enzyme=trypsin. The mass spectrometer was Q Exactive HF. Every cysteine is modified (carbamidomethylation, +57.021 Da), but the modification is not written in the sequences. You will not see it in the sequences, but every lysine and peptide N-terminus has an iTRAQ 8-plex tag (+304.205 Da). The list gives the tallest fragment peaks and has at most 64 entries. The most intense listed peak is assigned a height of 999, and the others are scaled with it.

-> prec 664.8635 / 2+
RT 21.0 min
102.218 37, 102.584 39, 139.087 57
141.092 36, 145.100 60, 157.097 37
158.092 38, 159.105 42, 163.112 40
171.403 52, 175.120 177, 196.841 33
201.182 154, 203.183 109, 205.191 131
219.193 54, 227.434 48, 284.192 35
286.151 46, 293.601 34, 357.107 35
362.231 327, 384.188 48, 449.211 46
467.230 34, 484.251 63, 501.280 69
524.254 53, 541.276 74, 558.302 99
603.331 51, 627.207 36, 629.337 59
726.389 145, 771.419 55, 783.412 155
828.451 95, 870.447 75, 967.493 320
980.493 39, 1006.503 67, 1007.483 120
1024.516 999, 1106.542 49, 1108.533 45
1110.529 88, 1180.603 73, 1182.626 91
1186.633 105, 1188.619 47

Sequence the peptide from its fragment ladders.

Precursor m/z 664.8635 at 2+ works out to 1327.712 Da neutral mass.

Start at 19.018 (water plus a proton) and follow the y series from the C-terminus:
y1 175.120: +156.102 = R
y(n) 501.280: +326.160 = unidentified residues
y(n) 558.302: +57.022 = G
y(n) 629.337: +71.035 = A
y(n) 726.389: +97.052 = P
y(n) 783.412: +57.023 = G
y(n) 870.447: +87.035 = S
y(n) 967.493: +97.046 = P
From the last y ion to the whole peptide (MH+): 361.23 = G with the terminal +304.21

b series, read from the N-terminus, starting from a proton (1.007):
b1 362.231: +361.224 = G with the terminal +304.21
b(n) 603.331: +241.100 = unidentified residues
b(n) 771.419: +168.088 = a gap, perhaps A + P
b(n) 828.451: +57.032 = G

The steps fix GPSGPAG{326.160}R, where a mass stands for residues that they leave open.

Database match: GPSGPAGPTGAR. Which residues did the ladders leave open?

PTGA accounts for the 326.160 gap (calc. 326.159).
Total: 1327.715 Da calculated, 1327.712 Da from the precursor.

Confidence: confident, 99%
Ion assignments: 158.092 = y1-NH3; 175.120 = y1; 286.151 = y3-NH3; 362.231 = b1; 484.251 = y11(2+); 501.280 = y5; 541.276 = y6-NH3; 558.302 = y6; 603.331 = b4; 629.337 = y7; 726.389 = y8; 771.419 = b6; 783.412 = y9; 828.451 = b7; 870.447 = y10; 967.493 = y11